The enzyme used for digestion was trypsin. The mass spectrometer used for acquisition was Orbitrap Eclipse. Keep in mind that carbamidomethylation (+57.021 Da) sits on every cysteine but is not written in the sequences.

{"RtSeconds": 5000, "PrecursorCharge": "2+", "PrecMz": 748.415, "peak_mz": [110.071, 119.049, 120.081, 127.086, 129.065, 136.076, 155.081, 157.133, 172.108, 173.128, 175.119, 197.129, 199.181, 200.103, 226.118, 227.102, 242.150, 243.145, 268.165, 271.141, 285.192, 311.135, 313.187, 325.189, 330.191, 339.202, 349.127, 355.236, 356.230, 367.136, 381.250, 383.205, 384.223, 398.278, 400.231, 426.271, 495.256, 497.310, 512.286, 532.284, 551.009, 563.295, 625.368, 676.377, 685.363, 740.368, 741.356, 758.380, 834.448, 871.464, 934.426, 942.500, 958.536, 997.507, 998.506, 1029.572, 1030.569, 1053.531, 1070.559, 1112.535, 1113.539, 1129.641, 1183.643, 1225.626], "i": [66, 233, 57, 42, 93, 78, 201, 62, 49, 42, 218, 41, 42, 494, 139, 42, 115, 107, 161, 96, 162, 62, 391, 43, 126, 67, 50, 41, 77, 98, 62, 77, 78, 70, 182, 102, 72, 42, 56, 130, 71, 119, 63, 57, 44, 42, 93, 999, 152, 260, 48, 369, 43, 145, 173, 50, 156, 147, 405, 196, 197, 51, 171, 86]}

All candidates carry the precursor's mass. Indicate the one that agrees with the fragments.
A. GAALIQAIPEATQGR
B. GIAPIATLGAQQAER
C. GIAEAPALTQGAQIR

A (GAALIQAIPEATQGR). Matches among the b and y ions: 12 for A, 3 for B and 2 for C.

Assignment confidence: secure, 99%
Peak labels: 129.065 b2, 172.108 a3, 175.119 y1, 200.103 b3, 227.102 int PE, 242.150 int IQ, 285.192 a4, 313.187 b4, 355.236 int LIQ, 398.278 a5, 426.271 b5, 532.284 y5, 625.368 b7, 740.368 y7-H2O, 741.356 y7-NH3, 758.380 y7, 871.464 y8, 942.500 y9, 1053.531 y10-NH3, 1070.559 y10, 1183.643 y11